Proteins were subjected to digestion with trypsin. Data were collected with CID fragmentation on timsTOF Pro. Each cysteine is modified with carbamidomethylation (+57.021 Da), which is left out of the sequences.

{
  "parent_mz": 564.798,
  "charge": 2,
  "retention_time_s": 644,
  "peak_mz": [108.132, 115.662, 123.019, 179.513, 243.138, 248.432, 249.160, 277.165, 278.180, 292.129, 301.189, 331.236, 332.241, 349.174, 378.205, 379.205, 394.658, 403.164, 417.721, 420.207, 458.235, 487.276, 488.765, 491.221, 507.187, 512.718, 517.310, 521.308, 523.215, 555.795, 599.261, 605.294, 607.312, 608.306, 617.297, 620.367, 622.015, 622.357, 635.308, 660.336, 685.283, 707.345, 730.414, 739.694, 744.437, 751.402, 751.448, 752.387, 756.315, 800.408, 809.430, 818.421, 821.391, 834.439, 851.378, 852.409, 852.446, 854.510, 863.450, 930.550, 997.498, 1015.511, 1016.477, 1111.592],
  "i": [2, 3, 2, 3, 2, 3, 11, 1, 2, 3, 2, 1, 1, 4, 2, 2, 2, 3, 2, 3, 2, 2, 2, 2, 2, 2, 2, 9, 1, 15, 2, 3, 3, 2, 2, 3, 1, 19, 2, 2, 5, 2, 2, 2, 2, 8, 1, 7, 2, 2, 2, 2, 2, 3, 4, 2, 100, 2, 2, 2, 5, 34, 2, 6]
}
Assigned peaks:
331.236  y3
521.308  y4
622.357  y5
751.402  y6
852.446  y7
1015.511  y8
378.205  b3
834.439  y7-H2O
417.721  y7-H2O^2+
997.498  y8-H2O
249.160  a2
555.795  prec-H2O^2+
292.129  TW(+3.99) internal
Proposed sequence: IYTETW(+3.99)LAK
Confidence: strong
Other contenders: none in contention
Modifications: oxidation to kynurenine on W6
Chemical formula: C53H81N11O16
Calculated mass: 1127.5863 Da
Explained intensity: 64%
Bond coverage: 6 of 8
Observed mass: 1127.581 Da
Order not shown by the fragments: L7-K9